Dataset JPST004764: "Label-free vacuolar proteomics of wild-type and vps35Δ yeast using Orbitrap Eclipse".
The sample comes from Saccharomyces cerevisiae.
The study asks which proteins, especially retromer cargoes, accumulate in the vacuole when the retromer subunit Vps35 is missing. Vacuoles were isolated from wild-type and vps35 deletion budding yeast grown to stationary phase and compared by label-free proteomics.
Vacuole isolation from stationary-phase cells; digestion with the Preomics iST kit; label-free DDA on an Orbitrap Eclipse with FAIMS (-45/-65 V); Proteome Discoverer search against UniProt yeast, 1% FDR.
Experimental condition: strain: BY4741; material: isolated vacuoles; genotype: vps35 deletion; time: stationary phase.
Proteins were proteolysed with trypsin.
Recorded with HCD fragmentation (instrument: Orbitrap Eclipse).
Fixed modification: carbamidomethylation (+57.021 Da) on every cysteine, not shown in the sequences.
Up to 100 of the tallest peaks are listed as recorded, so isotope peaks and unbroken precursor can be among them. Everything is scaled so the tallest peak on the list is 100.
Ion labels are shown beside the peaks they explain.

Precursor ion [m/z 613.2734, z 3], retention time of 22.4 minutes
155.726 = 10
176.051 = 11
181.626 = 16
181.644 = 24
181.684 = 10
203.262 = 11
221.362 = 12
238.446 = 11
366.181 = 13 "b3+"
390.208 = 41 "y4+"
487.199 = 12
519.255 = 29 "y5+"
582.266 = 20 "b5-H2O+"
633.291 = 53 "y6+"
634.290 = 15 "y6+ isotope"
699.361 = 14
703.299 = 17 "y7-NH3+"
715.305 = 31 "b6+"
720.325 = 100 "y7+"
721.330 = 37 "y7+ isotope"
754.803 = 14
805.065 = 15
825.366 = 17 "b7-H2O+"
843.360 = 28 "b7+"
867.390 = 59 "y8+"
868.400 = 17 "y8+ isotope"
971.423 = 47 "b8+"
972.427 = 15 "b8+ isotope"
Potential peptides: {"EVHSFDQQFSNESGAR": "near certain, 99%"}
Modifications: none; Organism: Saccharomyces cerevisiae; Order not fixed by the main ion series: E1-H3, S4-D6, S13-R16